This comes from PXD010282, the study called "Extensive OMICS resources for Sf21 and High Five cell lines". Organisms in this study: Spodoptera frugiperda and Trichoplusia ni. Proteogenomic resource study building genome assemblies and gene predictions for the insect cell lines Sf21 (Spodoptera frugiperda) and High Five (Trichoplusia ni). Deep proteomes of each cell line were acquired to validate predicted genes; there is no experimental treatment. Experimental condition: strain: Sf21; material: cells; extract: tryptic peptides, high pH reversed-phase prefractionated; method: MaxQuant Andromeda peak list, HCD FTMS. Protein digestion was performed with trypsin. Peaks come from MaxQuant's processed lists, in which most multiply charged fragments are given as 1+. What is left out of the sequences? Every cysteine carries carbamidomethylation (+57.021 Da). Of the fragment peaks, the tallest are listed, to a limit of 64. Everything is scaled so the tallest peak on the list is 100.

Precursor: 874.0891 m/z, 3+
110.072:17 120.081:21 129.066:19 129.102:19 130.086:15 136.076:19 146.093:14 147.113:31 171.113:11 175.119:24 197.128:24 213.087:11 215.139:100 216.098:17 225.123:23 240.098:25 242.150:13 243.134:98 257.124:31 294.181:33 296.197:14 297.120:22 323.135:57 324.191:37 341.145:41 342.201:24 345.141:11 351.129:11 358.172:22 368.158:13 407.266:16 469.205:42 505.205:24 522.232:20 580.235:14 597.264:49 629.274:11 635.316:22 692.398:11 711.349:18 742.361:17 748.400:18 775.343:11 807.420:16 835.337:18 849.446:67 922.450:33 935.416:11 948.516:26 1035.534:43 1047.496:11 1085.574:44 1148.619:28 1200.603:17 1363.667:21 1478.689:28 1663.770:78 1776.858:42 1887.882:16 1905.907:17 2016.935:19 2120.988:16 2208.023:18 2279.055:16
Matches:
  ELVASSQELGQDYDHVTLLW[Dioxidation]ER [probable]
Modified residues: dioxidation on W20 | Theoretical neutral mass: 2619.2453 Da | Explained intensity: 53% | Backbone bonds with an ion: 17 of 21 | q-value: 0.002
Labelled peaks: {"immonium H": 110.072, "immonium Y": 136.076, "internal-VA": 171.113, "y1": 175.119, "a2": 215.139, "internal-SQ": 216.098, "b2-18": 225.123, "b2": 243.134, "b3-18": 324.191, "b3": 342.201, "internal-SQE": 345.141, "y3-17": 505.205, "y3": 522.232, "y4": 635.316, "y5": 748.400, "y6": 849.446, "y7": 948.516, "y8": 1085.574, "y9": 1200.603, "y10": 1363.667, "y11": 1478.689, "y13": 1663.770, "y14": 1776.858, "y15-18": 1887.882, "y15": 1905.907, "y16-17": 2016.935, "y17": 2120.988, "y18": 2208.023, "y19": 2279.055}